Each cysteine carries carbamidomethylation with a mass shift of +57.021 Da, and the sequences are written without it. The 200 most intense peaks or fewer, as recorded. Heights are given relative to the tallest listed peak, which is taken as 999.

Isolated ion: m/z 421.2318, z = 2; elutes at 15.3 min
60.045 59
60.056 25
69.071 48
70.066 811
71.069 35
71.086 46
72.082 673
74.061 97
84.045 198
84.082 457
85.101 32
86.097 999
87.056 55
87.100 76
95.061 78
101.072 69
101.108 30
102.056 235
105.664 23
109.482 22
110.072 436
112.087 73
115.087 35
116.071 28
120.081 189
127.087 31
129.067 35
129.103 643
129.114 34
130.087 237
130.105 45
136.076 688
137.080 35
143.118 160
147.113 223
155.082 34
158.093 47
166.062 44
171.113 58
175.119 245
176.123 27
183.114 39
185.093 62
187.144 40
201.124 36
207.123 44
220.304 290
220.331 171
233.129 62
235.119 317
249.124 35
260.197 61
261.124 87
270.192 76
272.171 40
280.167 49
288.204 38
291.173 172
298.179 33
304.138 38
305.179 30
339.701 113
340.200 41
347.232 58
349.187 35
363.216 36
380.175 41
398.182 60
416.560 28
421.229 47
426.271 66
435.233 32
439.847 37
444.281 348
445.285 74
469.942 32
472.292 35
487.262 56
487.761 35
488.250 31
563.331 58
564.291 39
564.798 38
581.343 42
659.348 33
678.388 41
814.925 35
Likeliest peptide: YPHPSIK (confidence 99%)
Theoretical neutral mass: 840.4494 Da
Precursor mass error: -0.4 ppm
Explained intensity: 64%
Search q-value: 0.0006
Protein: 40S ribosomal protein S4 (TgIb.0120c, A0ABF7PGW4)
Position in protein: 149-155
Organism: Toxoplasma gondii
Residues whose order the peaks leave open: none
Annotation: 86.097: imm(L/I); 70.066: imm(P); 136.076: imm(Y); 129.103: y1-H2O; 84.082: imm(K-NH3); 110.072: imm(H); 444.281: y4; 235.119: int PH; 130.087: y1-NH3; 147.113: y1; 291.173: y5++; 339.701: y6++; 261.124: b2; 87.100: imm(L/I) M+1; 445.285: y4 M+1; 426.271: y4-H2O; 233.129: a2; 185.093: int PS; 260.197: y2; 398.182: b3; 60.045: imm(S); 347.232: y3; 563.331: y5-H2O; 280.167: int PSI-H2O; 421.229: prec++; 130.105: y1-H2O M+1; 207.123: int PH-CO; 581.343: y5; 678.388: y6; 380.175: b3-H2O; 340.200: y6++ M+1; 183.114: int SI-H2O; 201.124: int SI; 71.069: imm(P) M+1; 137.080: imm(Y) M+1; 298.179: int PSI; 435.233: int HPSI; 101.108: imm(K)

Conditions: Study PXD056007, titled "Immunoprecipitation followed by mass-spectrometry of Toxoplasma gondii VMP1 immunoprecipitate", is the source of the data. Organism(s): Toxoplasma gondii RH. Conditions of this sample: strain: RH TIR1; material: tachyzoites grown in human foreskin fibroblasts; genotype: VMP1 auxin-inducible degron, HA-tagged; treatment: no auxin (IAA); time: 48 h post-infection; extract: anti-HA immunoprecipitate. The peptides come from proteins digested with trypsin. Run on Q Exactive HF, fragmented with HCD.